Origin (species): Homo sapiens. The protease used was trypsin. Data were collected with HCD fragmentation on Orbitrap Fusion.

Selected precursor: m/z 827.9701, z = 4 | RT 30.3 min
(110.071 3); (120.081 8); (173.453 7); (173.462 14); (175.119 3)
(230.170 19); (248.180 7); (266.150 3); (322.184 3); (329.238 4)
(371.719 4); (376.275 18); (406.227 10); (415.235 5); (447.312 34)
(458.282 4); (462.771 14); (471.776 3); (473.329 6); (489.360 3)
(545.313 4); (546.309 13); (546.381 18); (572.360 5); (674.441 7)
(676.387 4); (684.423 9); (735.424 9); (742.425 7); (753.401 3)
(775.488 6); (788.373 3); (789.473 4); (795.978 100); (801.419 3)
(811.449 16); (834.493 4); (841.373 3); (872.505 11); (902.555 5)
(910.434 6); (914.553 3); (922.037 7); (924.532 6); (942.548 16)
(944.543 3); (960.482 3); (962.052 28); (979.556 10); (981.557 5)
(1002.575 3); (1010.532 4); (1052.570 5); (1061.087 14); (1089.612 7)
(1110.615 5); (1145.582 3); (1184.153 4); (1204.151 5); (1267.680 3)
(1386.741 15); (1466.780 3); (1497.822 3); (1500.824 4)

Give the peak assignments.
376.275 is y1 +K(tmt), 447.312 is y2 +A, 546.381 is y3 +V, 674.441 is y4 +Q, 775.488 is y5 +T, 1386.741 is y11, 872.505 is y12^2 +K(tmt), 922.037 is y13^2 +V, 979.556 is y14^2 +D, 1061.087 is y15^2 +Y, 1110.615 is y16^2 +V, 1184.153 is y17^2 +F, 546.309 is b4, 742.425 is b6 +PV, 942.548 is b8 +SI, 1089.612 is b9 +F, 1466.780 is b12 +VYD, 962.052 is b14^2 +VK(tmt), 1267.680 is b20^2, 1052.570 is y15-NH3^2, 811.449 is b7-H2O, 924.532 is b8-H2O, 914.553 is a8, 572.360 is DVK(tmt) internal, 735.424 is YDVK(tmt) internal, 120.081 is Imm-F, 230.170 is whole tag

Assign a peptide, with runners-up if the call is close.
(tmt)-ATGSPVSIFVYDVK(tmt)PGAEEQTQVAK(tmt) (confidence 0.90)

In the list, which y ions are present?
y1, y2, y3, y4, y5, y11, y12, y13, y14, y15, y16 and y17.

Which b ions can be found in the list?
b4, b6, b8, b9, b12, b14 and b20.

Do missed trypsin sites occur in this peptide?
Count: 0.

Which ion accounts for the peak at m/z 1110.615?
Assignment for m/z 1110.615: y16^2, i.e. the last 16 residues (VYDVKPGAEEQTQVAK), charge 2+.